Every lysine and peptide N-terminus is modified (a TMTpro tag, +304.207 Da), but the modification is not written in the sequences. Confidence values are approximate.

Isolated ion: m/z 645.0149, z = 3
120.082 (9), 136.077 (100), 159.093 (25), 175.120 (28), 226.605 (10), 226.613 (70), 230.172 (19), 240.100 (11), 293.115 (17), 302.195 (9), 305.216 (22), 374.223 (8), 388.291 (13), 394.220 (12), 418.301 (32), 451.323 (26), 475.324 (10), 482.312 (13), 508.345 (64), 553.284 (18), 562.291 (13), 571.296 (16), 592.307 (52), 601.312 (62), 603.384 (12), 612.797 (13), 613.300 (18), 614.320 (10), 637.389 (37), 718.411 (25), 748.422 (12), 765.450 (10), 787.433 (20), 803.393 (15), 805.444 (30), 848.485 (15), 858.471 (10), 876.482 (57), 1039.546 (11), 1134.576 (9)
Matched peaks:
y_1 +K: 451.323
y_2 +G: 508.345
y_3 +E: 637.389
y_4 +Q: 765.450
b_1 +I: 418.301
b_2 +G: 475.324
b_3 +Q: 603.384
b_4 +D: 718.411
b_5 +S: 805.444
b_6 +A: 876.482
b_7 +Y: 1039.546
y_4-NH3: 748.422
y_4-H2O++: 374.223
b_5-H2O: 787.433
b_6-H2O: 858.471
a_6: 848.485
YE internal: 293.115
immonium Y: 136.077
whole tag: 305.216
Proposed sequence: IGQDSAYEQEGK (confidence 99%)
Chemical formula: C71[13C]14H135N17[15N]4O29
Theoretical neutral mass: 1932.0086 Da
Intensity explained: 54%
Cleavages seen: 11 of 11
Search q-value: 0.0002
Protein match: Metabotropic glutamate receptor 4 (Grm4, Q68EF4)
Order not shown by the fragments: none

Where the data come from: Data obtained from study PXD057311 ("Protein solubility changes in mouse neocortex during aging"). Biological source: Mus musculus. Proteolysis: trypsin. Precursors were fragmented using HCD; instrument: Orbitrap Exploris 480.